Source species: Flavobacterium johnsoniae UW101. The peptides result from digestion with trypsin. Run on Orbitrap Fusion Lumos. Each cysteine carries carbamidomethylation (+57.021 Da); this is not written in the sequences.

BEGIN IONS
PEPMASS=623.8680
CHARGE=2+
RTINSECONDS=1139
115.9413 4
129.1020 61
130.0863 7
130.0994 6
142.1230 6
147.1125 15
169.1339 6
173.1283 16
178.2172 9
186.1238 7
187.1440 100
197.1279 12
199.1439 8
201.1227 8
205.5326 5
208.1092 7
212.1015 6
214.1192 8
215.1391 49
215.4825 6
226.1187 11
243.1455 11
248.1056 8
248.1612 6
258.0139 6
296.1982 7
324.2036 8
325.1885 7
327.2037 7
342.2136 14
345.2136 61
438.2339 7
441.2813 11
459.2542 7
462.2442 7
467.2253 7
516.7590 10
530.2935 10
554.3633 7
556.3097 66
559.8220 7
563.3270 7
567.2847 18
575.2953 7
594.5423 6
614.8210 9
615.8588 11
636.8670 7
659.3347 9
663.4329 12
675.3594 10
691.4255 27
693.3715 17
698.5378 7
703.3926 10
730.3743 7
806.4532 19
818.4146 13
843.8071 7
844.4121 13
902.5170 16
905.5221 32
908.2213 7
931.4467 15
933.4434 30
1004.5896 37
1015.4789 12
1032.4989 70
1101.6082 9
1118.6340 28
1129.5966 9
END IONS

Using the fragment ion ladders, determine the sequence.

The precursor has m/z 623.8680 and charge 2+, which gives a neutral mass of 1245.721 Da.

y ladder, read from the C-terminal end, beginning with water plus a proton (19.018):
y1 147.1125: +128.0947 = K
y2 248.1612: +101.0487 = T
y3 345.2136: +97.0524 = P
y4 459.2542: +114.0406 = N
y5 556.3097: +97.0555 = P
y6 693.3715: +137.0618 = H
y7 806.4532: +113.0817 = L/I
y8 905.5221: +99.0689 = V
y9 1004.5896: +99.0675 = V
y10 1118.6340: +114.0444 = N
Between the last y ion and the whole peptide (MH+): 128.09 = K

b ions read from the N-terminal end; the starting point is a proton (1.007):
b2 243.1455: +242.1382 = maybe E + L/I, or K + N; order not shown
b3 342.2136: +99.0681 = V
b4 441.2813: +99.0677 = V
b5 554.3633: +113.0820 = L/I
b6 691.4255: +137.0622 = H
b8 902.5170: +211.0915 = maybe N + P; order not shown
Last b -> MH+ - H2O (whole peptide): 326.20 = an unresolved gap

Matched to KNVVIHPNPTK, 1245.719 Da calc. The steps do not tell L from I, so the letters chosen there are not shown by the ladders.

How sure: 99%
Annotation:
* 129.1020 = y(1)-H2O
* 130.0863 = y(1)-NH3
* 147.1125 = y(1)
* 226.1187 = b(2)-NH3
* 243.1455 = b(2)
* 248.1612 = y(2)
* 324.2036 = b(3)-H2O
* 325.1885 = b(3)-NH3
* 327.2037 = y(3)-H2O
* 342.2136 = b(3)
* 345.2136 = y(3)
* 441.2813 = b(4)
* 459.2542 = y(4)
* 462.2442 = internal-IHPN
* 554.3633 = b(5)
* 556.3097 = y(5)
* 559.8220 = y(10)^2+
* 663.4329 = a(6)
* 675.3594 = y(6)-H2O
* 691.4255 = b(6)
* 693.3715 = y(6)
* 806.4532 = y(7)
* 902.5170 = b(8)
* 905.5221 = y(8)
* 1004.5896 = y(9)
* 1101.6082 = y(10)-NH3
* 1118.6340 = y(10)